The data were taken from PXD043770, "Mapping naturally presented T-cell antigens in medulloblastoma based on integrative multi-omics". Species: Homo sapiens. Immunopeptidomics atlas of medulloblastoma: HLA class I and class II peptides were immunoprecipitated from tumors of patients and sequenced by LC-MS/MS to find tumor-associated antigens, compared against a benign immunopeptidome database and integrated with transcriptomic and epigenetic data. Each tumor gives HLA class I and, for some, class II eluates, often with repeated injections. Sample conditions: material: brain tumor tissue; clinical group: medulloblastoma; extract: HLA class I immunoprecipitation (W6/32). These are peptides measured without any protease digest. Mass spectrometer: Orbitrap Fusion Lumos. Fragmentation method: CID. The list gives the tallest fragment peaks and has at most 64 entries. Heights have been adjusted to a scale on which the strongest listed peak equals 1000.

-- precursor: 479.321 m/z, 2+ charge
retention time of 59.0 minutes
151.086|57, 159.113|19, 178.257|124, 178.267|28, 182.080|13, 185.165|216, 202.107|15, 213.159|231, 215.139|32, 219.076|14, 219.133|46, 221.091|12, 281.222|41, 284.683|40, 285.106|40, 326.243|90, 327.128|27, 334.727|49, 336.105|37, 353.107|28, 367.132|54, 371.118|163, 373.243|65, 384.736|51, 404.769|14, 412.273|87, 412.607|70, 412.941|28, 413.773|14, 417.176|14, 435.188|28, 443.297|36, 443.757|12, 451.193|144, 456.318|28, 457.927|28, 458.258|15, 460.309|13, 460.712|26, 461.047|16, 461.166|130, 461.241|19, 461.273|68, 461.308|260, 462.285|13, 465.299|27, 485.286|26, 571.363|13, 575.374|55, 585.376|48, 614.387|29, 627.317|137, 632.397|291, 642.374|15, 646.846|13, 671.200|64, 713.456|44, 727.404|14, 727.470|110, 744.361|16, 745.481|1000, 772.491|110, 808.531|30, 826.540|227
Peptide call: VIIGTKTIL
Assignment confidence: secure, 99%
PTMs: none; Molecular formula: C45H84N10O12; Monoisotopic mass: 956.6270 Da; Intensity explained: 51%; Bond coverage: 5 of 8; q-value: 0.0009; From protein: Translation initiation factor eIF2B subunit beta (EIF2B2, P49770); Protein positions: 232-240; Protein's organism: Homo sapiens
Labelled peaks:
* 575.374 = y5
* 632.397 = y6
* 745.481 = y7
* 373.243 = y7(2+)
* 213.159 = b2
* 326.243 = b3
* 713.456 = b7
* 826.540 = b8
* 413.773 = b8(2+)
* 456.318 = y4-H2O
* 614.387 = y6-H2O
* 727.470 = y7-H2O
* 808.531 = b8-H2O
* 404.769 = b8-H2O(2+)
* 185.165 = a2
* 215.139 = TI internal